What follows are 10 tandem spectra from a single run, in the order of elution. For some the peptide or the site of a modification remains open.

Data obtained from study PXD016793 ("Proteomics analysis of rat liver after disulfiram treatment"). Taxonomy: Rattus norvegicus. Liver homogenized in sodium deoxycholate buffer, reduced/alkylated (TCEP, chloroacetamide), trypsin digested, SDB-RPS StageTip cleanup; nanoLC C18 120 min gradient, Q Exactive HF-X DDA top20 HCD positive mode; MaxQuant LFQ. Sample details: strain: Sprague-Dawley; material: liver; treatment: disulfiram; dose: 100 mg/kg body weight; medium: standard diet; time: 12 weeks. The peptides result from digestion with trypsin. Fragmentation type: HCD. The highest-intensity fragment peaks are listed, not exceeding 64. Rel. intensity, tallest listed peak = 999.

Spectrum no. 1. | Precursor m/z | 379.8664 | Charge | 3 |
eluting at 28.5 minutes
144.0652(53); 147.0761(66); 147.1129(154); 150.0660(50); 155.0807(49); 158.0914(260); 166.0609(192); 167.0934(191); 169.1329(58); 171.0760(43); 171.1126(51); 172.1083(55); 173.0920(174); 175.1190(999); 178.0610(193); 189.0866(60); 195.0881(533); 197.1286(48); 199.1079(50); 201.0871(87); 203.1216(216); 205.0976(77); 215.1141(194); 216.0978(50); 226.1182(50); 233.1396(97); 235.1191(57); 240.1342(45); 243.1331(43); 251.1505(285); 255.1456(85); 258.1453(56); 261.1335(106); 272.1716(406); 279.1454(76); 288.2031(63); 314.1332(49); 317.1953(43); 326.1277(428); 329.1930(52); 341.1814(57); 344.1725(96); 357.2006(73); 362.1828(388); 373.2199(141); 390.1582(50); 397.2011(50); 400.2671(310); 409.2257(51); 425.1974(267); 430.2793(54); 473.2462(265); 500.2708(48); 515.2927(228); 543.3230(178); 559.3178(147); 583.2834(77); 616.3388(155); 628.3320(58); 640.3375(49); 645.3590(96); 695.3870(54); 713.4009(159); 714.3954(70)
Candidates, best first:
  GHMVPTDKPR, probability 99%
Modified residues: none; Monoisotopic mass: 1136.5761 Da; Backbone bonds with an ion: 8 of 9; Protein: Carboxypeptidase (Ctsa, A6JXC2); Observed mass: 1136.577 Da
Fragment matches:
* 175.1190 = y1
* 195.0881 = b2
* 326.1277 = b3
* 272.1716 = y2
* 400.2671 = y3
* 425.1974 = b4
* 158.0914 = y1-NH3
* 515.2927 = y4
* 167.0934 = a2
* 713.4009 = y6
* 616.3388 = y5
* 255.1456 = y2-NH3
* 357.2006 = y6^2
* 169.1329 = int VP-CO
* 341.1814 = int DKP
* 695.3870 = y6-H2O
* 171.1126 = int PT-CO
* 397.2011 = a4
* 199.1079 = int PT
* 314.1332 = int PTD
* 197.1286 = int VP

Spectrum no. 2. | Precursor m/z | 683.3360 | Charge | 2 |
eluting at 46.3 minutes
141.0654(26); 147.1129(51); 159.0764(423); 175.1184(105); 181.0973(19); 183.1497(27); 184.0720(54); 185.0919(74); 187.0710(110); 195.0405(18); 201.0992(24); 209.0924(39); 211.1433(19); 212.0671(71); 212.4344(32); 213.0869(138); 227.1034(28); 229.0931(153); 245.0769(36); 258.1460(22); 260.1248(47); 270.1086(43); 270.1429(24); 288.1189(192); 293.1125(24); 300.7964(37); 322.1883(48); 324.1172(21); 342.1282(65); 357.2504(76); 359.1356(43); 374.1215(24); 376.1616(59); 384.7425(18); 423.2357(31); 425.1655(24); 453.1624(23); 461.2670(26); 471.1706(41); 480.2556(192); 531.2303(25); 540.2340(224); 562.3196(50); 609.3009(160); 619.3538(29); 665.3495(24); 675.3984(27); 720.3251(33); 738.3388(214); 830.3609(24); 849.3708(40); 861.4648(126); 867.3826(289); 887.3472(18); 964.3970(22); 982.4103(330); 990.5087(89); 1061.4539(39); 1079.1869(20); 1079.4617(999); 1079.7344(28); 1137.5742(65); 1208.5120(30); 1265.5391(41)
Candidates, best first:
  NNFEGEITK[Carbamidomethyl]EK, probability 40%
  another sequence or form, probability 60%
Observed mass: 1364.657 Da
Fragment matches:
* 229.0931 = b2
* 861.4648 = y7
* 990.5087 = y8
* 212.0671 = b2-NH3
* 1137.5742 = y9
* 376.1616 = b3
* 147.1129 = y1
* 562.3196 = y4
* 359.1356 = b3-NH3
* 675.3984 = y5
* 461.2670 = y3
* 201.0992 = a2
* 258.1460 = y2-H2O

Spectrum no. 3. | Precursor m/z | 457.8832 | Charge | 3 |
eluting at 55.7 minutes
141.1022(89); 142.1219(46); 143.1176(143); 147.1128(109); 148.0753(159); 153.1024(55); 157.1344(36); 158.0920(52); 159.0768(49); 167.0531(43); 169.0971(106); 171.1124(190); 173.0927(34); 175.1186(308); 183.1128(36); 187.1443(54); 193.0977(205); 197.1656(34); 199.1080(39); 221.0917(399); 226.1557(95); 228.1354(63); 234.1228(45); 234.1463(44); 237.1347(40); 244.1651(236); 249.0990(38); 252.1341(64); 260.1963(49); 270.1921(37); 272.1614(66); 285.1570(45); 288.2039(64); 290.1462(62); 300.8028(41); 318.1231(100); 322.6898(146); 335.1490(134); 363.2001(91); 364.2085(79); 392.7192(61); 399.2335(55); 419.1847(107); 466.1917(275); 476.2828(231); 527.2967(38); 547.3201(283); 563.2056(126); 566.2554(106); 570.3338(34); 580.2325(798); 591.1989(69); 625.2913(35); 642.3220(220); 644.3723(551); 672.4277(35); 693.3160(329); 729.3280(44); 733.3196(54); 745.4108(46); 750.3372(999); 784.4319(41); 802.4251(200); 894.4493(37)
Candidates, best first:
  RIEQDYFEDR with an M+1 precursor, probability 90%
Modified residues: none; Monoisotopic mass: 1369.6262 Da; Backbone bonds with an ion: 8 of 9; Protein: Metaxin-2 (Mtx2, F7FAZ7); Observed mass: 1370.628 Da (M+1 peak)
Fragment matches:
* 175.1186 = y1
* 642.3220 = b5
* 419.1847 = y3
* 566.2554 = y4
* 290.1462 = y2
* 399.2335 = b3
* 158.0920 = y1-NH3
* 729.3280 = y5
* 527.2967 = b4
* 270.1921 = b2
* 625.2913 = b5-NH3

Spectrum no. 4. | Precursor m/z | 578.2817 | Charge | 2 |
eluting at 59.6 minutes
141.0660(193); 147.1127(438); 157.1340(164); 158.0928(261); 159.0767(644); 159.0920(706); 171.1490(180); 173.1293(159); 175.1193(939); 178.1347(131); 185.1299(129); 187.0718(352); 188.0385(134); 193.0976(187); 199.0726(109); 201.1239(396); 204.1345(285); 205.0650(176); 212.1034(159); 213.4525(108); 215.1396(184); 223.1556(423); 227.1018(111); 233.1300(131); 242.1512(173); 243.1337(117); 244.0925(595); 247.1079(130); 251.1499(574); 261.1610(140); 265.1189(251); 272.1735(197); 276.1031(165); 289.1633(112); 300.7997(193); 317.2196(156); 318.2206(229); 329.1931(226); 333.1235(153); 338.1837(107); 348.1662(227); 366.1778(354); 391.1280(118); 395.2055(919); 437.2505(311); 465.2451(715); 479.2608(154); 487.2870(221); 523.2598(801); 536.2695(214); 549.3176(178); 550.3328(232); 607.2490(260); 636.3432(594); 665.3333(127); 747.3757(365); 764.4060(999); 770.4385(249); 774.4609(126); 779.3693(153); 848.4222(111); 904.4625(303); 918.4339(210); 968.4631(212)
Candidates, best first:
  GYRDDFLGGR, probability 60%
  another sequence or form, probability 40%
Observed mass: 1154.549 Da
Fragment matches:
* 175.1193 = y1
* 158.0928 = y1-NH3
* 607.2490 = b5
* 193.0976 = a2
* 549.3176 = y5
* 779.3693 = y7
* 289.1633 = y3

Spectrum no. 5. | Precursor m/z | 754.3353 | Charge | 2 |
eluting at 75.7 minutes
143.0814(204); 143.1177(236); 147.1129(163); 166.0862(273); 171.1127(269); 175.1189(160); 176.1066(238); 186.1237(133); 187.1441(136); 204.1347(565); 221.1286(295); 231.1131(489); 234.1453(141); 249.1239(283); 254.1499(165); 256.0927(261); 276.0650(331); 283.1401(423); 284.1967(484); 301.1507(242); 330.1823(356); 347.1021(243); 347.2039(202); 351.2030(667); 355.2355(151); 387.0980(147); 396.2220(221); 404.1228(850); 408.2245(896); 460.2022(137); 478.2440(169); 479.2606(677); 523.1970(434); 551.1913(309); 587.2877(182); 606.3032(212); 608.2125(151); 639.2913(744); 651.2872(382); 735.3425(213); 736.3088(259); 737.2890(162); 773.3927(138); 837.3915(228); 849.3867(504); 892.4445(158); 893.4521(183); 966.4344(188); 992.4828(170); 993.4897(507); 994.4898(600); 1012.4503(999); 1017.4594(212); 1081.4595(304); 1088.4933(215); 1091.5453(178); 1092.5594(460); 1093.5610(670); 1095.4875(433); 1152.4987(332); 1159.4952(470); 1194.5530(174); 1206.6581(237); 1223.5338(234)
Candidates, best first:
  FTVM[Oxidation]YNEQMATR with an M+1 precursor, probability 90%
Modified residues: oxidation on M4; Monoisotopic mass: 1505.6643 Da; Backbone bonds with an ion: 9 of 11; Observed mass: 1506.656 Da (M+1 peak)
Fragment matches:
* 1012.4503 = y8
* 849.3867 = y7
* 231.1131 = b2-H2O
* 1159.4952 = y9
* 1095.4875 = y9-CH4SO
* 330.1823 = b3-H2O
* 221.1286 = a2
* 249.1239 = b2
* 735.3425 = y6
* 606.3032 = y5
* 347.2039 = y3
* 1194.5530 = y10-CH4SO
* 478.2440 = y4
* 175.1189 = y1

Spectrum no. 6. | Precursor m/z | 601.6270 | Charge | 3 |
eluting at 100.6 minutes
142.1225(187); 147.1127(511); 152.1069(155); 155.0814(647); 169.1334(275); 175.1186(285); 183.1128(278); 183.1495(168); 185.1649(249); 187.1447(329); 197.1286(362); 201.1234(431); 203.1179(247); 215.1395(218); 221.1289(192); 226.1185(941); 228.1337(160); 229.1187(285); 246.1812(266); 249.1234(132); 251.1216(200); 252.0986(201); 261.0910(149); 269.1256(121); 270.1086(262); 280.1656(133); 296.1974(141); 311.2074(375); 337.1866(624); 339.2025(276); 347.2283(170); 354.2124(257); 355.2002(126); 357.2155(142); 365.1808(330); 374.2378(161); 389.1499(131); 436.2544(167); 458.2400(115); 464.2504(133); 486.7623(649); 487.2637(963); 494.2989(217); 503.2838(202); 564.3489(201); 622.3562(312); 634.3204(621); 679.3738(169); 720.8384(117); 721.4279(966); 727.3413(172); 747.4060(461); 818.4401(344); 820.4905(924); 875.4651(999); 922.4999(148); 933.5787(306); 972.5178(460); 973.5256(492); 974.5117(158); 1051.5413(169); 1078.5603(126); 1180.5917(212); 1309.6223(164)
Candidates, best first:
  LTFMEEEDKDLYIR with an M+1 precursor, probability 90%
Modified residues: none; Monoisotopic mass: 1800.8604 Da; Backbone bonds with an ion: 9 of 13; Observed mass: 1801.859 Da (M+1 peak)
Fragment matches:
* 197.1286 = b2-H2O
* 187.1447 = a2
* 175.1186 = y1
* 215.1395 = b2
* 1180.5917 = y9
* 564.3489 = y4
* 679.3738 = y5
* 1051.5413 = y8
* 1309.6223 = y10
* 922.4999 = y7
* 720.8384 = y11^2

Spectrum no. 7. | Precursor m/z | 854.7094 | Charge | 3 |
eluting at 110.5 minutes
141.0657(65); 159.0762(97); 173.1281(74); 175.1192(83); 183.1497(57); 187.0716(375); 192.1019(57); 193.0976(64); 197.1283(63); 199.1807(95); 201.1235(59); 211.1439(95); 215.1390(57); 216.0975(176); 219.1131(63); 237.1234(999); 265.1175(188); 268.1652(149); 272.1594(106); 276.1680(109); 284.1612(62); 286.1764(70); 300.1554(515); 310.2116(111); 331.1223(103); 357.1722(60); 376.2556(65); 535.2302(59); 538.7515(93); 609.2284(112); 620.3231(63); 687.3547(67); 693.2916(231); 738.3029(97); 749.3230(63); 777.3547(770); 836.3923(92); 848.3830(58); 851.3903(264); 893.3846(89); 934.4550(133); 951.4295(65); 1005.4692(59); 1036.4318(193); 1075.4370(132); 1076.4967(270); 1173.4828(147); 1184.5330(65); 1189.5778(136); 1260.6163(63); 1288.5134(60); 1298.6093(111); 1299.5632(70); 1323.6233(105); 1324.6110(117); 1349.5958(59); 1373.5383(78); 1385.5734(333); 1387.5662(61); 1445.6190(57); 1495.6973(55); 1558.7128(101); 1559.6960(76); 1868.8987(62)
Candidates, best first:
  GELLGC[Carbamidomethyl]FGLTEPN[Deamidated]HGSDPGSMETR, probability 90%
Modified residues: carbamidomethylation on C6 and deamidation on N13; Monoisotopic mass: 2561.1163 Da; Backbone bonds with an ion: 11 of 23; Protein: Glutaryl-CoA dehydrogenase, mitochondrial (Gcdh, A6IY64); Observed mass: 2561.106 Da
Fragment matches:
* 777.3547 = b7
* 300.1554 = b3
* 187.0716 = b2
* 1385.5734 = y13
* 693.2916 = y13^2
* 1036.4318 = y10
* 1173.4828 = y11
* 1075.4370 = y20^2
* 609.2284 = int PN[Deamidated]HGSD
* 276.1680 = y2
* 272.1594 = a3
* 159.0762 = a2
* 893.3846 = b17^2
* 175.1192 = y1
* 1288.5134 = y12

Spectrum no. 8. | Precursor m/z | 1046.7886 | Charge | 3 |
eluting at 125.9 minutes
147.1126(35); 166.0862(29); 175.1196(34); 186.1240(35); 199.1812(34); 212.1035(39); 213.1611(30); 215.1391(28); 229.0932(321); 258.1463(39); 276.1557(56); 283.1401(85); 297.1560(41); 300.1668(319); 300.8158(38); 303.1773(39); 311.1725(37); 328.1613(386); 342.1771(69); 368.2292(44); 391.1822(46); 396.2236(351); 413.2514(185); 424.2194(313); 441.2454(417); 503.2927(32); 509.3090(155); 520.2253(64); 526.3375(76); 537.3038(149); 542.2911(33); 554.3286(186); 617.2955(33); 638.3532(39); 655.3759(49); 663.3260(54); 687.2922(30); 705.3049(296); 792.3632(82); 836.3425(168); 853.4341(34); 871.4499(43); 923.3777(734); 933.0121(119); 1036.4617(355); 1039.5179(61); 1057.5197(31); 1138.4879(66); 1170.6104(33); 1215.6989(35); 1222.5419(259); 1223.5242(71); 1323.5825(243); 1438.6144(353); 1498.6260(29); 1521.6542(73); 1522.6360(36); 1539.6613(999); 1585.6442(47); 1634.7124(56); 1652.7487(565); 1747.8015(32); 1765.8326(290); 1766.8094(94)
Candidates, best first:
  GDITSVFC[Carbamidomethyl]MTEPNVSSSDATNMEC[Carbamidomethyl]SIQR with an M+2 precursor, probability 60%
  another sequence or form, probability 40%
Observed mass: 3137.344 Da (M+2 peak)
Fragment matches:
* 792.3632 = y6
* 1223.5242 = b11-H2O
* 1138.4879 = y9
* 663.3260 = y5
* 1585.6442 = y14
* 258.1463 = a3
* 303.1773 = y2
* 175.1196 = y1
* 503.2927 = y4
* 1498.6260 = y13

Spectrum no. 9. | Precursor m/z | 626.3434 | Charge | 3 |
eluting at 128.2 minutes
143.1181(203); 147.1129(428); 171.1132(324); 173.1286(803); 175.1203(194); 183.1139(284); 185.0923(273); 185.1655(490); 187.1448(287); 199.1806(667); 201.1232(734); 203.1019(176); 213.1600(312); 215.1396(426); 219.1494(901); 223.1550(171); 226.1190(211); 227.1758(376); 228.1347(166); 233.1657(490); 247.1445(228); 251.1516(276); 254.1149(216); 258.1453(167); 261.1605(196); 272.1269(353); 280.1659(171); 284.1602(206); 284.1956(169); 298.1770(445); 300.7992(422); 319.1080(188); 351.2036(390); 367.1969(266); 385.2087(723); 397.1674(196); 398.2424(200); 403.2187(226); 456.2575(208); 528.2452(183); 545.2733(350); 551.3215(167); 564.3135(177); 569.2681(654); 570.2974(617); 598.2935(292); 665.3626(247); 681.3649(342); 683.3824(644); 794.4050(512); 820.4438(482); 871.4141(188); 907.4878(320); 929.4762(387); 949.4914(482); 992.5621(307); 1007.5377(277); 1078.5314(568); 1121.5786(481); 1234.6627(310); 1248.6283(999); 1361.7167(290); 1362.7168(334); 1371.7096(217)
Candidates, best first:
  ISTTLIGLEEHLNALD[Dehydrated]R, probability 85%
  another sequence or form, probability 15%
Modified residues: dehydration on D16; Monoisotopic mass: 1876.0054 Da; Backbone bonds with an ion: 11 of 16; Protein: Triokinase/FMN cyclase (Tkfc, Q4KLZ6); Observed mass: 1876.008 Da
Fragment matches:
* 1248.6283 = y11
* 173.1286 = a2
* 201.1232 = b2
* 385.2087 = b4-H2O
* 683.3824 = y6
* 570.2974 = y5
* 1078.5314 = y9
* 949.4914 = y8
* 820.4438 = y7
* 681.3649 = y12^2
* 1362.7168 = y12 iso1
* 1361.7167 = y12
* 183.1139 = b2-H2O
* 665.3626 = y6-H2O
* 403.2187 = b4
* 456.2575 = y4
* 284.1602 = b3-H2O
* 175.1203 = y1
* 284.1956 = int LIG

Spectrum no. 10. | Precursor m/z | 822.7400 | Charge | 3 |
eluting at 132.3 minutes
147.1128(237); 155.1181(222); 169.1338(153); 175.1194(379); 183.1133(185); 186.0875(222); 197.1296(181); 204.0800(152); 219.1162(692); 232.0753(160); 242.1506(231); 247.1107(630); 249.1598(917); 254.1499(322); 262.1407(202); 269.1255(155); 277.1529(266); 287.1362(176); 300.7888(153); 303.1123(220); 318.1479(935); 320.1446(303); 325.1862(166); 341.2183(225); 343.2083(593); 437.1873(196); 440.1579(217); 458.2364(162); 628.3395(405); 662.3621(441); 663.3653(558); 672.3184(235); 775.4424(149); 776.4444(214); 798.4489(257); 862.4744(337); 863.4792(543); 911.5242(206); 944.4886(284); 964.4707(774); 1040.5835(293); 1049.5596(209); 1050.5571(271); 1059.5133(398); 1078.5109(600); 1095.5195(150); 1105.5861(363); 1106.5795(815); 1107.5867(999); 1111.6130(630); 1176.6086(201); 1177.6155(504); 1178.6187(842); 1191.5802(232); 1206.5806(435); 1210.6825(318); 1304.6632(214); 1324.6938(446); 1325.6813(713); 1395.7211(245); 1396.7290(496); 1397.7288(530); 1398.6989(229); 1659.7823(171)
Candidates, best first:
  YLC[Carbamidomethyl]AANIDFYNQLDKFNIDK with an M+1 precursor, probability 35%
  YLC[Carbamidomethyl]AANIDFYN[Deamidated]QLDKFNIDK, probability 10%
  YLC[Carbamidomethyl]AAN[Deamidated]IDFYNQLDKFNIDK, probability 5%
  another sequence or form, probability 50%
Deamidation and a 13C precursor both add about 1 Da.
Observed mass: 2465.198 Da (M+1 peak)
Fragment matches for the first candidate:
* 249.1598 = a2
* 1397.7288 = y11
* 277.1529 = b2
* 147.1128 = y1
* 262.1407 = y2
* 437.1873 = b3
* 1659.7823 = y13